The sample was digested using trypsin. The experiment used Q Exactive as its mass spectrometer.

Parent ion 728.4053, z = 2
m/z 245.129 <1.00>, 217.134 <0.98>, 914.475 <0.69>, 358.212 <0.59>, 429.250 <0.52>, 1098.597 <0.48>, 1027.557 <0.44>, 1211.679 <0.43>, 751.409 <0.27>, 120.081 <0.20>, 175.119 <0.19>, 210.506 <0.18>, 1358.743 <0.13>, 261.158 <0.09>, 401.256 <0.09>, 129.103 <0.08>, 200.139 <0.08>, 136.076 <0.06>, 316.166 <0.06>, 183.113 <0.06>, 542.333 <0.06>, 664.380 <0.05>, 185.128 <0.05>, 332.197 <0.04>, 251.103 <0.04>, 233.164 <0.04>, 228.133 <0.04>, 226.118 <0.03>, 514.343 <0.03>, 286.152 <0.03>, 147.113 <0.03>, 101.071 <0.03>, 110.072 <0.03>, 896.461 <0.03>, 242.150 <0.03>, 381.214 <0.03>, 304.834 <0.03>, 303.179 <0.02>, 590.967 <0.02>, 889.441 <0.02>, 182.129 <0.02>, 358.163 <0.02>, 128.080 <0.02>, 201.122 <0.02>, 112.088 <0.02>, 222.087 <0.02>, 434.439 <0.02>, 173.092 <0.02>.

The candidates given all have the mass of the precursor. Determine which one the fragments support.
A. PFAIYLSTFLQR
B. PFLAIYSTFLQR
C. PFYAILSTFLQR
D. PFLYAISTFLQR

Option B. Matches among the b and y ions: 10 for A, 13 for B, 7 for C and 9 for D.

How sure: 0.99
Fragment annotation:
- Imm-Q, 101.071
- Imm-R-NH3, 112.088
- Imm-F, 120.081
- Imm-Y, 136.076
- y1, 175.119
- int(LA), 185.128
- a2, 217.134
- int(FL-CO), 233.164
- int(LQ), 242.150
- b2, 245.129
- int(YS), 251.103
- int(FL), 261.158
- y2-NH3, 286.152
- y2, 303.179
- int(FLA), 332.197
- b3, 358.212
- a4, 401.256
- b4, 429.250
- a5, 514.343
- b5, 542.333
- y5, 664.380
- y6, 751.409
- y7-H2O, 896.461
- y7, 914.475
- y8, 1027.557
- y9, 1098.597
- y10, 1211.679
- y11, 1358.743